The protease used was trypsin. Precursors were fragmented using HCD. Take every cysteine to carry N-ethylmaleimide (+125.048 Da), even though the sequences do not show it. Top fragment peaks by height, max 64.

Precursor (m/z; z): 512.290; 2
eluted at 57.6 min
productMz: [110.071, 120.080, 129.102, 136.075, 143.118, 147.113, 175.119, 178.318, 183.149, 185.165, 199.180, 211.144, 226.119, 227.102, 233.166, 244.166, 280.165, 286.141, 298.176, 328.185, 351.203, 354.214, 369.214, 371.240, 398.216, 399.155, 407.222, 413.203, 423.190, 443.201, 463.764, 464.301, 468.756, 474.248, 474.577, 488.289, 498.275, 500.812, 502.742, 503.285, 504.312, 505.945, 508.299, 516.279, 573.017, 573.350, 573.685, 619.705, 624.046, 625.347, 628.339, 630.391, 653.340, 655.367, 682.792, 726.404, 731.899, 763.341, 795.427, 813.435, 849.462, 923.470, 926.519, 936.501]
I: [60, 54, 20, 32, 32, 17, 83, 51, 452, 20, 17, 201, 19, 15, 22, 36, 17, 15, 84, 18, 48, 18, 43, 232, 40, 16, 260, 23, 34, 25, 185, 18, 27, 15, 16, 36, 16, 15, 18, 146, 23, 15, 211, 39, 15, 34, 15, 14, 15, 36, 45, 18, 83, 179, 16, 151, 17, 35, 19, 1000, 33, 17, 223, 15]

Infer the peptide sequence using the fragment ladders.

The precursor is at m/z 512.290, its charge is 2+, and its neutral mass is 1022.565 Da.

From a start of water plus a proton (19.018), the y ions read from the C-terminal end:
y1 175.119: +156.101 = R
y3 371.240: +196.121 = a gap (could be P + V, in either order)
y4 508.299: +137.059 = H
y5 655.367: +147.068 = F
y6 726.404: +71.037 = A
y7 813.435: +87.031 = S
y8 926.519: +113.084 = L/I
Mass difference, last y ion to MH+: 97.05 = P

b ions in order from the N-terminus, measured from a proton (1.007):
b2 211.144: +210.137 = a gap (could be L/I + P, in either order)
b3 298.176: +87.032 = S
b4 369.214: +71.038 = A
b5 516.279: +147.065 = F
b6 653.340: +137.061 = H
b8 849.462: +196.122 = a gap (could be P + V, in either order)
Whole peptide (MH+, less water) minus the last b ion: 156.10 = R

Reading, N- to C-terminus: PLSAFH[gap 196.122]R (unresolved stretches are given as masses). Leu and Ile weigh the same, so both are written L.

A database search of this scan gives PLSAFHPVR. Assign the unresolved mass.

196.122: PV, 196.121 by calculation
Peptide mass: 1022.566 Da (calculated).

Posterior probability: 0.99
Peak labels: 110.071 = immonium H, 120.080 = immonium F, 175.119 = y_1, 183.149 = a_2, 211.144 = b_2, 280.165 = b_3-H2O, 298.176 = b_3, 328.185 = y_5²⁺, 351.203 = b_4-H2O, 354.214 = y_3-NH3, 369.214 = b_4, 371.240 = y_3, 398.216 = y_7-H2O²⁺, 407.222 = y_7²⁺, 443.201 = int. SAFH, 463.764 = y_8²⁺, 488.289 = a_5, 498.275 = b_5-H2O, 503.285 = precursor-H2O²⁺, 508.299 = y_4, 516.279 = b_5, 625.347 = a_6, 653.340 = b_6, 655.367 = y_5, 726.404 = y_6, 795.427 = y_7-H2O, 813.435 = y_7, 849.462 = b_8, 926.519 = y_8